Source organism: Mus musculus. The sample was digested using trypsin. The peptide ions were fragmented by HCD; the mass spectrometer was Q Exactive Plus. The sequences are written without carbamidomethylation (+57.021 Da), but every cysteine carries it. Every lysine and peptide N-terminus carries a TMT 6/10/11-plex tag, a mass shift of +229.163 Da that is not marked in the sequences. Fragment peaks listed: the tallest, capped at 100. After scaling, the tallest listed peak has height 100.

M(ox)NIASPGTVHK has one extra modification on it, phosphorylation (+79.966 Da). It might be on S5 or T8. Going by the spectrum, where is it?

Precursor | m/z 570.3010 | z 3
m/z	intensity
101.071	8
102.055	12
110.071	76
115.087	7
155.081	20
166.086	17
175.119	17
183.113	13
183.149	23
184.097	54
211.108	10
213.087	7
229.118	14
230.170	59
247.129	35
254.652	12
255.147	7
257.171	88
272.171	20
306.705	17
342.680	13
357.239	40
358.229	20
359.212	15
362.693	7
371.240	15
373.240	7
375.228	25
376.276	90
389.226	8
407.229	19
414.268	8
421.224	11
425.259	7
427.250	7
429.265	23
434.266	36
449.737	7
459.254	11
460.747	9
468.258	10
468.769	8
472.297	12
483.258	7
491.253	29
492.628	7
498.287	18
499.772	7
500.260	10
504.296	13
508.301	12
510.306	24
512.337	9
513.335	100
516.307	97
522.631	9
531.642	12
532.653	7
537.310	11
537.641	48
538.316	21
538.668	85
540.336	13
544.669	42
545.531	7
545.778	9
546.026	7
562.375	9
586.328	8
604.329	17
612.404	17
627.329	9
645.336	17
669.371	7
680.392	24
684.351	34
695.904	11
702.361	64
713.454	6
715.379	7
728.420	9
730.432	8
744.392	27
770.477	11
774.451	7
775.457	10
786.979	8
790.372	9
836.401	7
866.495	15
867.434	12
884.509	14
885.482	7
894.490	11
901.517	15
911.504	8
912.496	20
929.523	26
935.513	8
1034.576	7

What is seen for y6 2+ at 434.266, y4 at 713.454 and y5 at 770.477 fits S5 and does not fit T8. It is on S5, making the peptide M(ox)NIAS(ph)PGTVHK.

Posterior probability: 99%
Assigned peaks:
110.071 → H immonium
230.170 → cleaved tag
257.171 → y2 2+
306.705 → y3 2+
376.276 → y1
425.259 → y6-H2O 2+
427.250 → b2-CH4SO
434.266 → y6 2+
491.253 → b2
504.296 → y8-H3PO4 2+
513.335 → y2
537.641 → prec-H3PO4 3+
540.336 → b3-CH4SO
586.328 → b3-H2O
604.329 → b3
612.404 → y3
713.454 → y4
744.392 → b5-H3PO4
770.477 → y5